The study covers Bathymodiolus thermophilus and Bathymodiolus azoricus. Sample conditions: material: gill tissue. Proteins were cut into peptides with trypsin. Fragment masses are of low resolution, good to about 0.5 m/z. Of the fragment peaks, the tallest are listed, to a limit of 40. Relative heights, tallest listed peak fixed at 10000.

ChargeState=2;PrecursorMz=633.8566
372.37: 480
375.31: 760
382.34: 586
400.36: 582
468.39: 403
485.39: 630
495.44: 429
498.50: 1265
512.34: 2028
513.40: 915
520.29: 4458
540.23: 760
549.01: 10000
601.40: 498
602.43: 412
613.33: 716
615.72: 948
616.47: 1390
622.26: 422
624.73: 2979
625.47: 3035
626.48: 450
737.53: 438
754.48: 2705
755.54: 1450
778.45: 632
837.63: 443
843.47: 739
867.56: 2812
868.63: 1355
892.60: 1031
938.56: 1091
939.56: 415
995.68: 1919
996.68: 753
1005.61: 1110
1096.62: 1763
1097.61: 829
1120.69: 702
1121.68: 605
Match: GITGALELHLDK
Reliability: confident
Runners-up: -
Molecular formula: C56H95N15O18
Calculated mass: 1265.6980 Da
Precursor mass error: +0.5 ppm
Intensity explained: 71%
Bonds covered: 9 of 11
Ions assigned: a5 at 372.37 | y3 at 375.31 | b5-18 at 382.34 | b5 at 400.36 | a6 at 485.39 | y9^2+ at 498.50 | y4 at 512.34 | b6 at 513.40 | y10^2+ at 549.01 | parent-18^2+ at 624.73 | y6 at 754.48 | b8 at 755.54 | y7 at 867.56 | y7 13C at 868.63 | b9 at 892.60 | y8 at 938.56 | y8 13C at 939.56 | y9 at 995.68 | y9 13C at 996.68 | b10 at 1005.61 | y10 at 1096.62 | y10 13C at 1097.61 | b11 at 1120.69 | b11 13C at 1121.68